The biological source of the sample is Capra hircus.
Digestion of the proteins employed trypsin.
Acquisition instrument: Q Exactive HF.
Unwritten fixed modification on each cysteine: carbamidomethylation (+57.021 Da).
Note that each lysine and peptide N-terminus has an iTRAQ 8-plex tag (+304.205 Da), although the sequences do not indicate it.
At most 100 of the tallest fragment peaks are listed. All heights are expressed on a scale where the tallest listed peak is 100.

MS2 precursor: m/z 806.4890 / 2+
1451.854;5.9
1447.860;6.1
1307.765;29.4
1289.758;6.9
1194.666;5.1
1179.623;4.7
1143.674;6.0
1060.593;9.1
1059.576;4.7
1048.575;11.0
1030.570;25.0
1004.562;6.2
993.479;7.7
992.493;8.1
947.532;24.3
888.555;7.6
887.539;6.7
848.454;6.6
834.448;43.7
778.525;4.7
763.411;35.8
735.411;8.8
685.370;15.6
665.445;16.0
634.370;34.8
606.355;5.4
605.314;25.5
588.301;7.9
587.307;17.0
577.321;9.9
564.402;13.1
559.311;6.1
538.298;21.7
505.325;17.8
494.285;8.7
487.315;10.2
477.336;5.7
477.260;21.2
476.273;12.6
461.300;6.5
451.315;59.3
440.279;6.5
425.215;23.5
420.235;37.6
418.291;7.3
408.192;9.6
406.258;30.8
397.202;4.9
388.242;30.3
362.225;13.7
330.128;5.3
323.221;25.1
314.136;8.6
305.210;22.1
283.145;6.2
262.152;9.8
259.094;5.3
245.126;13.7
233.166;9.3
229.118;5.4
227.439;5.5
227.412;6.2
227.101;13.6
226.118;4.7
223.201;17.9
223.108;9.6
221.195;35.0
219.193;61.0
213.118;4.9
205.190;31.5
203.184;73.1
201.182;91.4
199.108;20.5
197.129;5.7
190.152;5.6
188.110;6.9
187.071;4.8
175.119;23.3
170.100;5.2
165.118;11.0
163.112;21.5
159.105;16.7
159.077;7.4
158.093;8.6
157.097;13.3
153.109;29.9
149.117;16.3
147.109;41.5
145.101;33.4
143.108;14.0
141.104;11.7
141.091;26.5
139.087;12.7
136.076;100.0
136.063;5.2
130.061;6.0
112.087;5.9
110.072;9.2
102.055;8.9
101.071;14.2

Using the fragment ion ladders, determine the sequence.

The precursor ion at m/z 806.4890 carries charge 2+, so its neutral mass is 1610.963 Da.

y ladder, starting at 19.018 for water plus a proton, read from the C-terminus:
y1 451.315: +432.297 = K(+304.21)
y2 564.402: +113.087 = L/I
y3 665.445: +101.043 = T
y4 778.525: +113.080 = L/I
What remains between the final y ion and the whole peptide (MH+)? 833.45 = an open gap

Start at 1.007 (a proton) and follow the b series from the N-terminus:
b1 406.258: +405.251 = T with the terminal +304.21
b2 505.325: +99.067 = V
b3 634.370: +129.045 = E
b4 763.411: +129.041 = E
b5 834.448: +71.037 = A
b6 947.532: +113.084 = L/I
b7 1048.575: +101.043 = T
From the end of the b ladder to the whole peptide (MH+, less water): 545.39 = maybe K(+304.21) + L/I; order not shown

It matches TVEEALTIK, which is 1610.970 Da by calculation. The ladders do not distinguish L from I.

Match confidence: almost certain, 99%
Explained peaks: 102.055 = immonium E | 305.210 = intact tag | 406.258 = b1 | 451.315 = y1 | 477.336 = a2 | 487.315 = b2-H2O | 505.325 = b2 | 564.402 = y2 | 634.370 = b3 | 665.445 = y3 | 735.411 = a4 | 763.411 = b4 | 778.525 = y4 | 834.448 = b5 | 947.532 = b6 | 1030.570 = b7-H2O | 1048.575 = b7